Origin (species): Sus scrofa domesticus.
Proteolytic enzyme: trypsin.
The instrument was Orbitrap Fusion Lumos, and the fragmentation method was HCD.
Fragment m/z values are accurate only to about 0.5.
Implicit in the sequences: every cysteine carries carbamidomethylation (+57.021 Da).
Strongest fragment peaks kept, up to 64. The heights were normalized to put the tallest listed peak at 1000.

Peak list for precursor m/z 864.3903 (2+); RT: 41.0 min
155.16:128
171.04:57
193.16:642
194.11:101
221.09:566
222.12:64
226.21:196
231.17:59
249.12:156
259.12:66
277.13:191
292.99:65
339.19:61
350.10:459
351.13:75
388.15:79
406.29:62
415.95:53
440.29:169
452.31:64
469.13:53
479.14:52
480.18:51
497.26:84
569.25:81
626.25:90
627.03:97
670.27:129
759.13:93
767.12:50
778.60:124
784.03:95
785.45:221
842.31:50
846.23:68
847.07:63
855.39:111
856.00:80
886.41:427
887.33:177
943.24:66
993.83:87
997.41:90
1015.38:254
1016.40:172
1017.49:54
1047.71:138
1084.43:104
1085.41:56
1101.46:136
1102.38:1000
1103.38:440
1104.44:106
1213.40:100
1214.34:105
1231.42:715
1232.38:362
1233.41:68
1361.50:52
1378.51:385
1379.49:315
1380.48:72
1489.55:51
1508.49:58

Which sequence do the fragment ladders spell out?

Precursor at m/z 864.3903 and 2+, hence neutral mass 1726.766 Da.

y series, C-terminal end first, starting from the mass of water plus a proton (19.018):
y? 155.16: +136.14 = an open gap
y? 226.21: +71.05 = A
y? 339.19: +112.98 = L/I
y? 440.29: +101.10 = T
y? 569.25: +128.96 = E
y? 670.27: +101.02 = T
y? 785.45: +115.18 = D
y? 886.41: +100.96 = T
y? 1015.38: +128.97 = E
y? 1102.38: +87.00 = S
y? 1231.42: +129.04 = E
y? 1378.51: +147.09 = F
Remainder from the last y ion to MH+: 349.26 = a gap (could be W + Y, in either order)

Starting from a proton (1.007), the b series reads from the N-terminus:
b2 221.09: +220.08 = a gap (could be G + Y, in either order)
b3 350.10: +129.01 = E
b4 497.26: +147.16 = F
b5 626.25: +128.99 = E
b7 842.31: +216.06 = a gap (could be D + T, or E + S, in either order)
b8 943.24: +100.93 = T

From these steps alone: <220.08>EFESETDTETLA<136.14>. Read L as L or I.

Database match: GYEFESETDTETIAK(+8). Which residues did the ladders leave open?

GY accounts for the 220.08 gap (calc. 220.085).
K(+8) accounts for the 136.14 gap (calc. 136.109).
The whole peptide comes to 1726.766 Da, against 1726.766 measured.

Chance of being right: 0.99
Assigned peaks: y1 (155.16), a2 (193.16), b2 (221.09), y2 (226.21), y3 (339.19), b3 (350.10), b3 M+1 (351.13), y4 (440.29), a4 (469.13), b4-H2O (479.14), b4 (497.26), y5 (569.25), b5 (626.25), y6 (670.27), y7 (785.45), b7 (842.31), precursor-H2O++ (855.39), y8 (886.41), y8 M+1 (887.33), b8 (943.24), y9-H2O (997.41), y9 (1015.38), y9 M+1 (1016.40), y10-H2O (1084.43), y10 (1102.38), y10 M+1 (1103.38), y11-H2O (1213.40), y11 (1231.42), y11 M+1 (1232.38), y12 (1378.51), y12 M+1 (1379.49), y13-H2O (1489.55)